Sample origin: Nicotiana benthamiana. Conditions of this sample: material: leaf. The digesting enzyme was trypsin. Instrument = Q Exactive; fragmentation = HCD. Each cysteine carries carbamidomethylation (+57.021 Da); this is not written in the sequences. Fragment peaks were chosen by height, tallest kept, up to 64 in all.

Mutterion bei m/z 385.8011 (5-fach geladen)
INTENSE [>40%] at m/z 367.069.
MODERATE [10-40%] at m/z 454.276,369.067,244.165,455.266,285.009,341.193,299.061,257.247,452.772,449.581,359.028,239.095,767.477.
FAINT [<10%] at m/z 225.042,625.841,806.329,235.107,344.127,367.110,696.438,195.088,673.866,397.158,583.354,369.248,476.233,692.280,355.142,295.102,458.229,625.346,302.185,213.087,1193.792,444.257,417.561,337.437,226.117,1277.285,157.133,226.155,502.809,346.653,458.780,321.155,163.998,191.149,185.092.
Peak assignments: 244.165 (y2), 455.266 (y4), 583.354 (y5), 696.438 (y6), 767.477 (y7), 452.772 (y8++), 302.185 (y8+++), 625.346 (y11++), 673.866 (y12++), 449.581 (y12+++), 226.155 (y2-H2O), 444.257 (y8-NH3++), 344.127 (int. PDM)
Matches:
1. DGMKFPDMVHALKPNPK, 99%
Mods: none; Monoisotopic mass: 1923.9699 Da; Precursor error: -0.4 ppm; Matched intensity: 24%; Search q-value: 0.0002; Precursor neutral mass: 1923.969 Da